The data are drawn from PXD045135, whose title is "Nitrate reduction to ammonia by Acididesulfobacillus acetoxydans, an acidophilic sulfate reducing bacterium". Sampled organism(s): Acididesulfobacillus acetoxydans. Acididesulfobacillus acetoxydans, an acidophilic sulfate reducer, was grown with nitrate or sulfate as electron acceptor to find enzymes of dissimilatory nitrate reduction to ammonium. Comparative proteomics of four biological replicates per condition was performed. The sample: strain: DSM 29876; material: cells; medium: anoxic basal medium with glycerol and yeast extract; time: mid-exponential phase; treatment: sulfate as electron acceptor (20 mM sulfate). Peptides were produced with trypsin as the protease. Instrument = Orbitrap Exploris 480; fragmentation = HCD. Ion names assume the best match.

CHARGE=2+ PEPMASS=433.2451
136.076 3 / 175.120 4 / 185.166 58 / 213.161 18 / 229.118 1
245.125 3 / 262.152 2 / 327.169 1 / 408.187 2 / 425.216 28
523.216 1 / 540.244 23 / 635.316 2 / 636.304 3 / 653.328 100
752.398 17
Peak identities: immonium Y at 136.076; y1 at 175.120; a2 at 185.166; b2 at 213.161; internal LD at 229.118; y2-NH3 at 245.125; y2 at 262.152; y5^2 at 327.169; y3-NH3 at 408.187; y3 at 425.216; y4-NH3 at 523.216; y4 at 540.244; y5-H2O at 635.316; y5-NH3 at 636.304; y5 at 653.328; y6 at 752.398
Peptide: LVLDYSR (0.99)
Mods: none | Formula: C39H64N10O12 | Precursor error: +5.9 ppm | Backbone bonds with an ion: 6 of 6 | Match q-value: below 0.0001 | From protein: Stage IV sporulation protein A (DEACI_2607, A0A8S0Y3G1) | Organism: Acididesulfobacillus acetoxydans